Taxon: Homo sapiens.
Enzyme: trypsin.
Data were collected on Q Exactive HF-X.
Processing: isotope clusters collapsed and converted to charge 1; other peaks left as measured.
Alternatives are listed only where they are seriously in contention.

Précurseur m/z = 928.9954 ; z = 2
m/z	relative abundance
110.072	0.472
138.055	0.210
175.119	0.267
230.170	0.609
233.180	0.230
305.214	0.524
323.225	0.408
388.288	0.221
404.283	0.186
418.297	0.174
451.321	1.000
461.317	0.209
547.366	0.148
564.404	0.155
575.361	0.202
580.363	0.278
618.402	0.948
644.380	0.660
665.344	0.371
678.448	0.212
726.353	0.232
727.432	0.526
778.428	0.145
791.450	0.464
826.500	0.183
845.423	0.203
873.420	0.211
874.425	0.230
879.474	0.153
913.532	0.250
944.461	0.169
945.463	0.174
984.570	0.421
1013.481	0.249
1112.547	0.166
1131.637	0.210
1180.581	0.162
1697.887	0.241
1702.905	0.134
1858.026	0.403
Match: (tmtpro)-RNC(triox)FASVFEK(tmtpro) [high, 90%]
Mods: a TMTpro tag on the N-terminus, trioxidation on C3 and a TMTpro tag on K10
Calculated monoisotopic mass: 1855.9748 Da
Matched intensity: 45%
From protein: Actin-related protein 2/3 complex subunit 2 (ARPC2, O15144)
Organism: Homo sapiens
Precursor neutral mass: 1855.976 Da
Order not fixed by the main ion series: none
Labelled peaks: {"305.214": "tag ion", "451.321": "y1", "461.317": "b1", "547.366": "a2", "575.361": "b2", "580.363": "y2", "726.353": "b3", "727.432": "y3", "826.500": "y4", "845.423": "a4", "873.420": "b4", "874.425": "b4 iso1", "913.532": "y5", "944.461": "b5", "945.463": "b5 iso1", "984.570": "y6", "1013.481": "b6-H2O", "1112.547": "b7-H2O", "1131.637": "y7"}